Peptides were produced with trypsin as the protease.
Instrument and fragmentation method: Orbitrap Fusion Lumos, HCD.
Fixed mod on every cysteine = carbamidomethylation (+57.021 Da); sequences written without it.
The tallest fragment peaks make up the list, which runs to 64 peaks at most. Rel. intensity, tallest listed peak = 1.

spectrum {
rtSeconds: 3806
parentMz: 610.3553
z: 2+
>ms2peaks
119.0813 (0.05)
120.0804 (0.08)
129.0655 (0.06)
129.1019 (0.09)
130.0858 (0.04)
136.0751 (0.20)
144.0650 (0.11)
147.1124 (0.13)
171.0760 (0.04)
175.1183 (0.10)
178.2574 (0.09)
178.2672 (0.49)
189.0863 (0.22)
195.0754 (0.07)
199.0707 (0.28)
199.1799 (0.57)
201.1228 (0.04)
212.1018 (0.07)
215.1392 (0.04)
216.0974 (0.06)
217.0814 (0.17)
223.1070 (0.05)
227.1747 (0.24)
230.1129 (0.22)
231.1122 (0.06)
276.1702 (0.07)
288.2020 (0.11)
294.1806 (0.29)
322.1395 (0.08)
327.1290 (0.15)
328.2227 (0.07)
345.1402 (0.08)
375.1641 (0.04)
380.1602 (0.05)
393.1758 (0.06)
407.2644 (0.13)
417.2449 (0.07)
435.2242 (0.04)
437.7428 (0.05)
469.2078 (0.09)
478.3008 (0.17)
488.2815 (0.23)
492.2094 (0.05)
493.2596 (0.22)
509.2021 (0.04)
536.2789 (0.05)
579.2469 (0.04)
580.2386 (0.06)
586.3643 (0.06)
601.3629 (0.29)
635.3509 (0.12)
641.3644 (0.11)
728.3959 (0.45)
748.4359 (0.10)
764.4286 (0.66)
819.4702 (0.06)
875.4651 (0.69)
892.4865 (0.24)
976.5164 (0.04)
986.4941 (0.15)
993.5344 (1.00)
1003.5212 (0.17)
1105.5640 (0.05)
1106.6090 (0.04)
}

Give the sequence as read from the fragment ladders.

The precursor ion (m/z 610.3553, charge 2+) has a neutral mass of 1218.696 Da.

y ladder as read from the C-terminus, with water plus a proton (19.018) as the base:
y1 175.1183: +156.1005 = R
y2 288.2020: +113.0837 = L/I
y3 417.2449: +129.0429 = E
y4 488.2815: +71.0366 = A
y5 601.3629: +113.0814 = L/I
y6 764.4286: +163.0657 = Y
y7 892.4865: +128.0579 = Q
y8 993.5344: +101.0479 = T
y9 1106.6090: +113.0746 = L/I
Remainder from the last y ion to MH+: 113.09 = L/I

b ladder, read from the N-terminal end, beginning with a proton (1.007):
b2 227.1747: +226.1674 = a gap consistent with L/I + L/I
b3 328.2227: +101.0480 = T

Spectrum assigned to LITQYLAELR (calc. 1218.697 Da). Note that the steps do not separate L from I.

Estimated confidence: very high, 99%
Fragment assignments:
* 175.1183 = y1+
* 288.2020 = y2+
* 417.2449 = y3+
* 488.2815 = y4+
* 601.3629 = y5+
* 764.4286 = y6+
* 892.4865 = y7+
* 993.5344 = y8+
* 1106.6090 = y9+
* 227.1747 = b2+
* 328.2227 = b3+
* 875.4651 = y7-NH3+
* 437.7428 = y7-H2O++
* 976.5164 = y8-NH3+
* 199.1799 = a2+
* 212.1018 = internal TQ-H2O
* 215.1392 = internal IT
* 230.1129 = internal TQ
* 375.1641 = internal TQY-H2O
* 393.1758 = internal TQY
* 136.0751 = Imm-Y
Probably co-isolated: DTQFSYAIFK [z=2] - y1+ 147.1124, b2+ 217.0814, y2+ 294.1806, b3+ 345.1402, y3+ 407.2644, y4+ 478.3008, b4+ 492.2094, y5+ 641.3644, y6+ 728.3959, y8+ 1003.5212